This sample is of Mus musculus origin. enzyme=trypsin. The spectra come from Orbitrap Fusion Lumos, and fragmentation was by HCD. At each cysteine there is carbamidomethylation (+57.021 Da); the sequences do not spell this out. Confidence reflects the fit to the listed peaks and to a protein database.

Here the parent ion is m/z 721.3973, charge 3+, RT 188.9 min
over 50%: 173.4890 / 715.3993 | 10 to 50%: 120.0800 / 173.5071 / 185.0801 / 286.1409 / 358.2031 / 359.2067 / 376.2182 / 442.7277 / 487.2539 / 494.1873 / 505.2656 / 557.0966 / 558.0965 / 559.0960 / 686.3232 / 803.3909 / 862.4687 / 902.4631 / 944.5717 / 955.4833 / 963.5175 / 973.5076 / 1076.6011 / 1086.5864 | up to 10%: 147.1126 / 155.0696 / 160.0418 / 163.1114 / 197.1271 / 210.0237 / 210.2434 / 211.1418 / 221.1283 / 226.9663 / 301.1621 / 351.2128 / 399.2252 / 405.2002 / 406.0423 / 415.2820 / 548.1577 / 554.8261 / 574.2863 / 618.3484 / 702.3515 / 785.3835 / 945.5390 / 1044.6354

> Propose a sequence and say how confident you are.
1) TPDFLQTVAIITFPLETQK: near certain

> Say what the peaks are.
120.0800: F immonium; 147.1126: y1+; 286.1409: a3+; 301.1621: y5-NH3++; 358.2031: y6++; 376.2182: y3+; 487.2539: y4-H2O+; 505.2656: y4+; 574.2863: b5+; 618.3484: y5+; 702.3515: b6+; 715.3993: y6+; 785.3835: b7-H2O+; 803.3909: b7+; 862.4687: y7+; 902.4631: b8+; 955.4833: b9-H2O+; 963.5175: y8+; 973.5076: b9+; 1076.6011: y9+; 1086.5864: b10+

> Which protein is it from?
WD repeat- and FYVE domain-containing protein 4 (Wdfy4, E9Q2M9), residues 1810 to 1828.

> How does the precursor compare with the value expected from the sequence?
The computed m/z is 721.3963; the error is therefore +1.4 ppm.